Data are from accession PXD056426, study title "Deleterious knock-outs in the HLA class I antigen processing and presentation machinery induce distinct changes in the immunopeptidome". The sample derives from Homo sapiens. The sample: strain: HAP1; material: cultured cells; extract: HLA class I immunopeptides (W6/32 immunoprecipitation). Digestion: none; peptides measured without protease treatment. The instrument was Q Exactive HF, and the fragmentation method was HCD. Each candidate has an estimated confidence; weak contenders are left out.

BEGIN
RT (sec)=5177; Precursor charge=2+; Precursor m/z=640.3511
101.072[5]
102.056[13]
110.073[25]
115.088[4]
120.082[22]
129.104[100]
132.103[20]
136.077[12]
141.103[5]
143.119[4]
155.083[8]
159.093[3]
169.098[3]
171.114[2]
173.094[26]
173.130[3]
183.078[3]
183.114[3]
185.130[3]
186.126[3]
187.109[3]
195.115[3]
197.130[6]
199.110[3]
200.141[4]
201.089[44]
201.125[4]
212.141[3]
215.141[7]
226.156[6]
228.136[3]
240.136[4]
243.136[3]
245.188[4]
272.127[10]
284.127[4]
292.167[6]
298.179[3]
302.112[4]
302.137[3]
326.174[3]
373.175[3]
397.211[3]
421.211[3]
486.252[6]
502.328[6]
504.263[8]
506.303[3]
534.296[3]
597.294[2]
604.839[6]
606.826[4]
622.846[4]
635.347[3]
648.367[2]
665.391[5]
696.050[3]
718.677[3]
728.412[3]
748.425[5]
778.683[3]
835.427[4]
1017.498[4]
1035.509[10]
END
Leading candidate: AEAETLYKEIL
Confidence: almost certain
Lower-ranked matches: none found
Formula: C58H94N12O20
Theoretical neutral mass: 1278.6707 Da
Mass error: +13.2 ppm
Bond coverage: 6 of 10
Observed mass: 1278.688 Da
Residues the ladder does not order: A1-E2, E4-L6, K8-E9
Assignments:
mz,ion
102.056,E immonium
132.103,y1
136.077,Y immonium
173.094,a2
183.078,b2-H2O
201.089,b2
245.188,y2
272.127,b3
284.127,internal AET-H2O
302.137,internal AET
421.211,internal YKE
502.328,y4
506.303,internal TLYK
534.296,internal LYKE
597.294,b6-H2O
648.367,y5-NH3
665.391,y5
1017.498,b9-H2O
1035.509,b9